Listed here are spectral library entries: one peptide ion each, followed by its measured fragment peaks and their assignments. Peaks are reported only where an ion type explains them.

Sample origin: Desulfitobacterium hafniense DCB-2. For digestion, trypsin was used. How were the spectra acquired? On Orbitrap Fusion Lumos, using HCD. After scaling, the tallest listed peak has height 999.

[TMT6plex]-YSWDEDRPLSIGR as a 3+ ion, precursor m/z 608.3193
102.056 81 Imm-E
112.088 138 Imm-R-NH3
136.077 250 Imm-Y
158.094 203 y1-NH3
159.093 163 Imm-W
175.120 402 y1
183.151 107 int. PL-CO
211.146 67 int. PL
215.116 161 y2-NH3
230.172 608 intact tag
232.142 107 y2
280.168 81 int. PLS-H2O
298.179 96 int. PLS
321.703 65 y6++
365.242 113 a1
391.241 83 y7-NH3++
393.237 211 b1
399.754 536 y7++
432.260 289 y4
457.268 261 y8++
480.270 242 b2
521.790 334 y9++
545.344 170 y5
591.280 132 b7++
624.387 80 y6-H2O
638.354 77 a3
642.398 999 y6
666.349 104 b3
715.859 84 y12++
739.865 102 b10++
740.366 157 b10++ 13C
781.377 664 b4
781.473 89 y7-NH3
882.427 66 a5
896.500 72 y8-NH3
910.420 169 b5
1025.448 225 b6
1140.569 84 y10-NH3
1164.524 75 b7-NH3
Probability correct: 99%

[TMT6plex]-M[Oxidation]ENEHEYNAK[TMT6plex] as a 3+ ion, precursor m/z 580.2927
102.056 56 Imm-E
110.072 999 Imm-H
136.077 41 Imm-Y
230.172 250 intact tag
239.116 58 int. EH-CO
267.111 92 int. EH
376.279 365 y1
443.704 168 b5++
447.317 358 y2
478.258 49 a2
508.225 87 b6++
544.333 58 y3-NH3
556.298 141 b3-CH4SO
558.958 67 precursor-CH4SO+++
559.293 131 precursor-CH4SO+++ 13C
561.361 565 y3
620.297 60 b3
685.342 711 b4-CH4SO
707.399 49 y4-NH3
721.342 65 a4
724.425 664 y4
749.340 393 b4
822.402 115 b5-CH4SO
835.458 80 y5-H2O
836.445 106 y5-NH3
853.469 317 y5
Probability correct: 99%

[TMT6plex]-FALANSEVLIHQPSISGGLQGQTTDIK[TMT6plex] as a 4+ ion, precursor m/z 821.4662
101.072 87 Imm-Q
110.072 286 Imm-H
185.094 117 int. PS
186.089 156 int. AN
202.084 72 int. NS
230.173 319 intact tag
251.153 60 int. IH
266.128 270 int. HQ
315.170 59 int. ISGG
376.280 921 y1
377.243 134 b1
379.213 94 int. IHQ
448.280 212 b2
489.365 999 y2
561.366 306 b3
604.393 573 y3
632.403 307 b4
705.441 647 y4
712.916 285 b11++
746.447 270 b5
776.945 686 b12++
806.490 605 y5
815.469 81 b6-H2O
833.480 154 b6
859.983 142 b14-H2O++
868.988 159 b14++
960.042 62 b16-H2O++
962.523 788 b7
973.560 101 y7-H2O
974.549 75 y7-NH3
991.571 301 y7
1017.558 68 b18-NH3++
1026.069 377 b18++
1033.598 63 a8
1061.593 791 b8
1082.612 88 b19++
1174.677 877 b9
1287.761 677 b10
1424.821 126 b11
1552.881 100 b12
Probability correct: 99%

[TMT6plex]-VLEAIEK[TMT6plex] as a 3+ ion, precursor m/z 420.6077
102.056 79 Imm-E
215.141 22 int. LE-CO
230.172 368 intact tag
243.136 12 int. LE
244.159 51 y2-H2O++
301.246 174 a1
329.241 368 b1
376.279 519 y1
414.331 45 a2
442.326 388 b2
487.311 172 y2-H2O
505.322 762 y2
543.375 171 a3
571.370 999 b3
614.412 101 a4
618.407 52 y3
624.397 18 b4-H2O
642.407 405 b4
689.443 13 y4
727.495 13 a5
755.490 17 b5
Probability correct: 90%
Competing matches: [TMT6plex]-VIEALEK[TMT6plex] (prob. 5%)